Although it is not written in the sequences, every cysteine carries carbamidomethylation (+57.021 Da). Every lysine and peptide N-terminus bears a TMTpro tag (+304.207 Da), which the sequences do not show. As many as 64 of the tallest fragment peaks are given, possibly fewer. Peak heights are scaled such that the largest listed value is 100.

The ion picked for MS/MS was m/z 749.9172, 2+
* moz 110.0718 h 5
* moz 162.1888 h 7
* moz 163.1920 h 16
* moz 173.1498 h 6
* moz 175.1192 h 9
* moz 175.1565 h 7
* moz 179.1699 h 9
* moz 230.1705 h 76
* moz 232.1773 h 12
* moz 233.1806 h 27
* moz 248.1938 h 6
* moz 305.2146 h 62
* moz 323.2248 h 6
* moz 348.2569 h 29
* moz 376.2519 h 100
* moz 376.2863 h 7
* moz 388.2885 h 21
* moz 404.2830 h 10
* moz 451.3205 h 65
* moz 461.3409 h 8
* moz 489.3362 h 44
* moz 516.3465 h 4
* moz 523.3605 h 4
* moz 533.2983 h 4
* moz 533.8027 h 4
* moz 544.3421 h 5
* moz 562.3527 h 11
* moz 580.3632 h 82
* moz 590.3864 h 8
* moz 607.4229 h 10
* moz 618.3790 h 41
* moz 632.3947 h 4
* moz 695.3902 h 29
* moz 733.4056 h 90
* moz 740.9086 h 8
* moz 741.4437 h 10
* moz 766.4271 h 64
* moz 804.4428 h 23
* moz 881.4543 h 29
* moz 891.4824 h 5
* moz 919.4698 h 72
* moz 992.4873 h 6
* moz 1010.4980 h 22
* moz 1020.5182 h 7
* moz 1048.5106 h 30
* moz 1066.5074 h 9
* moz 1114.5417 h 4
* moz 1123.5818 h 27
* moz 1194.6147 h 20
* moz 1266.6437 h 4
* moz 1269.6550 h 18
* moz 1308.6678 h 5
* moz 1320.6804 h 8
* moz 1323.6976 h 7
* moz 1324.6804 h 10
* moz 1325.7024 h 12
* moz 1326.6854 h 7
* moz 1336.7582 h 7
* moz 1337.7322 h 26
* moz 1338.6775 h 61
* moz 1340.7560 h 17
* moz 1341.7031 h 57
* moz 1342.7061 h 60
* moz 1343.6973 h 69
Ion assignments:
mz,ion
451.3205,y1 +K
580.3632,y2 +E
695.3902,y3 +D
766.4271,y4 +A
881.4543,y5 +D
1010.4980,y6 +E
1123.5818,y7 +L
376.2519,b1 +A
489.3362,b2 +L
618.3790,b3 +E
733.4056,b4 +D
804.4428,b5 +A
919.4698,b6 +D
1048.5106,b7 +E
562.3527,y2-H2O
992.4873,y6-H2O
348.2569,a1
461.3409,a2
590.3864,a3
1020.5182,a7
740.9086,precursor-H2O++
305.2146,tag ion
First choice: ALEDADEK
Confidence: near certain
Modified residues: only the fixed ones | Precursor error: +1.8 ppm | Cleavages seen: 7 of 7 | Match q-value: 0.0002 | From protein: Inhibitor of growth protein 3 (ING3, Q9NXR8) | Residues: 72-79 | Precursor neutral mass: 1497.820 Da | Residues whose order the peaks leave open: none

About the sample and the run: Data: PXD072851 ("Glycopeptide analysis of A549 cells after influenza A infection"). Experimental condition: organism: Homo sapiens; influenza A virus; strain: A549; material: cells; fraction: F13. The peptides come from proteins digested with trypsin. The data were collected using HCD fragmentation.